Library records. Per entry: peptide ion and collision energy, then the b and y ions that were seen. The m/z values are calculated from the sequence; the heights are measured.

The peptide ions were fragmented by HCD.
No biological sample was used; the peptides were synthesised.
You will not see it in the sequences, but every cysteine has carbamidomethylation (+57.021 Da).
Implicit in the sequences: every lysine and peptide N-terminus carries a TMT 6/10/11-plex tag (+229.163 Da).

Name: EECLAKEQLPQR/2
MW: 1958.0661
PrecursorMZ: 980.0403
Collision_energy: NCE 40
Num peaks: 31
175.119 86 y1
303.178 7 y2
359.213 82 b1
400.230 100 y3
488.255 67 b2
513.314 32 y4
564.340 3 y7^2
595.336 16 b6^2
599.859 4 y8^2
641.373 68 y5
648.286 73 b3
656.401 4 y9^2
659.857 44 b7^2
723.887 79 b8^2
736.416 6 y10^2
761.370 50 b4
770.416 25 y6
780.429 25 b9^2
800.938 10 y11^2
832.407 54 b5
892.984 10 b11^2
1127.673 20 y7
1189.665 24 b6
1198.711 32 y8
1311.795 15 y9
1318.708 29 b7
1446.766 26 b8
1471.825 19 y10
1559.850 8 b9
1600.868 18 y11
1784.962 16 b11

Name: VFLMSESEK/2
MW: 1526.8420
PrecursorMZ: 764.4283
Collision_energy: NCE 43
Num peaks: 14
329.239 100 b1
376.276 36 y1
476.307 69 b2
505.318 9 y2
589.391 29 b3
592.350 16 y3
720.432 11 b4
807.464 5 b5
808.425 10 y5
936.506 3 b6
939.465 7 y6
1023.538 2 b7
1052.550 3 y7
1199.618 3 y8

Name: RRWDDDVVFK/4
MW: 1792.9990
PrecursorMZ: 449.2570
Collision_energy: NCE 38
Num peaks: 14
262.176 2 y2^2
271.690 1 b2^2
281.831 6 b4^3
320.173 11 b5^3
358.516 68 b6^3
376.276 39 y1
391.539 1 b7^3
422.243 11 b4^2
479.756 13 b5^2
523.344 54 y2
537.270 100 b6^2
586.804 11 b7^2
622.413 3 y3
636.338 2 b8^2

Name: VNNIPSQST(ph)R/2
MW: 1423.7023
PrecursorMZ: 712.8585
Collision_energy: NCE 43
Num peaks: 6
175.119 33 y1
329.239 26 b1
443.282 28 b2
557.324 100 b3
670.409 42 b4
854.493 6 b6

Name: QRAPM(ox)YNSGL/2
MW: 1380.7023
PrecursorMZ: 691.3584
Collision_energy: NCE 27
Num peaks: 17
132.102 8 y1
189.123 16 y2
276.155 22 y3
358.229 33 b1
390.198 14 y4
415.231 25 b5^2
496.763 24 b6^2
514.330 35 b2
553.262 11 y5
553.784 78 b7^2
585.367 46 b3
597.300 100 b8^2
625.811 74 b9^2
797.350 31 y7
829.455 11 b5
868.387 12 y8
1024.488 13 y9

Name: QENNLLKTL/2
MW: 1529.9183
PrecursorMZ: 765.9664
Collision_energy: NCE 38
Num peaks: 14
358.229 86 b1
487.271 56 b2
590.407 85 y3
601.314 32 b3
649.895 100 b7^2
700.419 54 b8^2
703.492 57 y4
715.357 87 b4
816.576 21 y5
828.441 78 b5
930.619 19 y6
941.525 60 b6
1044.661 19 y7
1173.704 25 y8

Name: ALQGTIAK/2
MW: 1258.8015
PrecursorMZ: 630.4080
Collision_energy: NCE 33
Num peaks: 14
301.207 89 b1
376.276 61 y1
414.291 86 b2
447.313 54 y2
542.350 63 b3
560.397 24 y3
599.371 15 b4
661.445 13 y4
700.419 35 b5
718.466 100 y5
813.503 40 b6
846.525 68 y6
884.540 29 b7
959.609 72 y7

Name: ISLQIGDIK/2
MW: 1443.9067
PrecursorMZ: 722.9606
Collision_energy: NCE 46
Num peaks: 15
343.254 75 b1
376.276 54 y1
430.286 100 b2
489.360 72 y2
543.370 44 b3
604.387 6 y3
661.408 23 y4
671.429 52 b4
774.492 10 y5
784.513 6 b5
841.534 3 b6
902.551 3 y6
956.561 15 b7
1015.635 1 y7
1102.667 3 y8

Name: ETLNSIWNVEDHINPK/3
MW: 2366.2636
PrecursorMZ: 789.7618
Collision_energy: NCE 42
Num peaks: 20
359.213 15 b1
376.276 43 y1
419.261 1 y5^2
460.260 19 b2
473.328 100 y2
573.345 20 b3
587.371 35 y3
687.387 35 b4
700.456 12 y4
774.419 60 b5
834.415 1 b12^2
837.514 4 y5
887.504 36 b6
952.541 2 y6
1073.583 7 b7
1081.584 2 y7
1187.626 7 b8
1286.694 2 b9
1415.737 1 b10
1530.764 3 b11

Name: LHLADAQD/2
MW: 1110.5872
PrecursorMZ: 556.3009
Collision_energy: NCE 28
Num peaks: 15
134.045 6 y1
262.103 82 y2
332.721 21 b4^2
333.140 18 y3
343.254 13 b1
390.234 100 b5^2
425.753 61 b6^2
448.167 7 y4
480.313 70 b2
489.782 40 b7^2
519.205 5 y5
593.397 33 b3
664.434 36 b4
779.461 33 b5
850.498 42 b6

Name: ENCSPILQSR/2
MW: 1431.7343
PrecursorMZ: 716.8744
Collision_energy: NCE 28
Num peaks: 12
175.119 100 y1
262.151 25 y2
359.213 75 b1
473.256 25 b2
633.286 25 b3
713.430 25 y6
720.318 50 b4
800.462 25 y7
930.455 75 b6
960.493 25 y8
1043.539 50 b7
1074.536 50 y9

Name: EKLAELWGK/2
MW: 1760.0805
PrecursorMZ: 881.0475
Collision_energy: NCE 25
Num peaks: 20
359.213 32 b1
376.276 43 y1
433.297 100 y2
571.863 11 b6^2
619.377 59 y3
664.903 9 b7^2
693.413 8 b8^2
701.945 85 y8^2
716.471 36 b2
732.461 79 y4
829.555 36 b3
861.503 18 y5
900.592 44 b4
932.540 43 y6
1029.635 84 b5
1045.624 30 y7
1142.719 66 b6
1328.798 61 b7
1385.819 15 b8
1402.882 19 y8

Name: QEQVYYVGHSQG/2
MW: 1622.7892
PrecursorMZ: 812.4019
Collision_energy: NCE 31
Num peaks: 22
204.098 1 y2
291.130 7 y3
358.229 9 b1
428.189 21 y4
485.210 28 y5
487.271 10 b2
584.279 11 y6
615.330 22 b3
667.341 32 b9^2
710.857 46 b10^2
714.398 53 b4
747.342 7 y7
774.886 17 b11^2
877.462 79 b5
910.405 5 y8
1009.474 2 y9
1040.525 83 b6
1137.532 1 y10
1139.593 68 b7
1196.615 100 b8
1266.575 3 y11
1333.674 5 b9